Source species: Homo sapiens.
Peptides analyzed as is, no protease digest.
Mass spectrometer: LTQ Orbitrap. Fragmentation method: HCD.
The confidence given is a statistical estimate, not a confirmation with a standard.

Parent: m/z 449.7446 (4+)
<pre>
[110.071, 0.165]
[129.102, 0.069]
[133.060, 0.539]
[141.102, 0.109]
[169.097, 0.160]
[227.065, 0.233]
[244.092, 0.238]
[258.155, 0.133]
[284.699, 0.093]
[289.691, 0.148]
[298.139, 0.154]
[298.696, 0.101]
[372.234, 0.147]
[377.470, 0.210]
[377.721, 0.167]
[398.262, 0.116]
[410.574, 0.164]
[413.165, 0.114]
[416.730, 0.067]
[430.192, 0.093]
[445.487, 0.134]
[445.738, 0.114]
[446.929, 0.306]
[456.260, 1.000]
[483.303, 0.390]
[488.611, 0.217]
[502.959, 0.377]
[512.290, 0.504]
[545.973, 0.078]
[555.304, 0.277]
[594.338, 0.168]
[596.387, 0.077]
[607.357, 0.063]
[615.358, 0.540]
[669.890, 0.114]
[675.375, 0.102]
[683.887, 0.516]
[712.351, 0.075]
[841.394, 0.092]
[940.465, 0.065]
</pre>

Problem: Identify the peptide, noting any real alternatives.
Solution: RTPKIQVYSRHPAEN [0.99]

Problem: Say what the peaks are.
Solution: 110.071 [Imm-H], 133.060 [y(1)], 141.102 [internal PA-CO], 169.097 [internal PA], 244.092 [y(2)-H2O], 258.155 [b(2)], 289.691 [b(5)-H2O(2+)], 298.139 [internal PAE], 298.696 [b(5)(2+)], 410.574 [b(10)(3+)], 413.165 [y(4)-NH3], 430.192 [y(4)], 445.487 [p-NH3(4+)], 445.738 [p-NH3(4+) iso1], 456.260 [b(11)(3+)], 483.303 [b(4)], 488.611 [b(12)(3+)], 512.290 [b(13)(3+)], 555.304 [b(14)(3+)], 596.387 [b(5)], 615.358 [b(10)(2+)], 675.375 [b(11)-NH3(2+)], 683.887 [b(11)(2+)]